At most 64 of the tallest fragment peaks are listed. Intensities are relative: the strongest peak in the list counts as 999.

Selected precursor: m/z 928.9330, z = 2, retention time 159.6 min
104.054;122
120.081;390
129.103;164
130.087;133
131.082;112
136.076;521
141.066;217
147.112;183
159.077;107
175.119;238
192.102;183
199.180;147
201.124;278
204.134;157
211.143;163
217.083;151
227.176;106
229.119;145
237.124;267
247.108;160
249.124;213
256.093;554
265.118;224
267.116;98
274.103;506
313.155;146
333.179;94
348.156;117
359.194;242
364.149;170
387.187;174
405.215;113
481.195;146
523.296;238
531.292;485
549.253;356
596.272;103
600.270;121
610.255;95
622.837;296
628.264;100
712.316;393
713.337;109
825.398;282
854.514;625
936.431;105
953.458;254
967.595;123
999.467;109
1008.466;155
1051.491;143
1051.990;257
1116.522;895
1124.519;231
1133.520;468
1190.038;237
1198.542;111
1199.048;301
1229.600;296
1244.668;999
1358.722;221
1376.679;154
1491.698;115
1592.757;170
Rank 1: YTTDFIYQLYSEEGK (99%)
PTMs: none | Calculated monoisotopic mass: 1855.8516 Da | Precursor error: -0.1 ppm | Bonds covered: 12 of 14 | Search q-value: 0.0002 | Order not fixed by the main ion series: Y1-T2, S11-E12
Marked peaks: 1116.522 y9+, 136.076 imm. Y, 712.316 y6+, 120.081 imm. F, 549.253 y5+, 1229.600 y10+, 825.398 y7+, 237.124 a2+, 953.458 y8+, 265.118 b2+, 147.112 y1+, 364.149 internal-TDF, 1592.757 y13+, 129.103 y1-H2O+, 247.108 b2-H2O+, 204.134 y2+, 1376.679 y11+, 481.195 b4+, 130.087 y1-NH3+, 600.270 a5+, 348.156 b3-H2O+, 1491.698 y12+, 405.215 internal-IYQ, 936.431 y8-NH3+, 628.264 b5+, 610.255 b5-H2O+, 333.179 y3+

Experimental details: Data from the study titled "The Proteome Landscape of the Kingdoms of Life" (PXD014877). The sample: organism: Gallus gallus; fraction: high-pH fraction 7. The protein sample was treated with trypsin for digestion. Mass spectrometer Q Exactive, fragmentation HCD.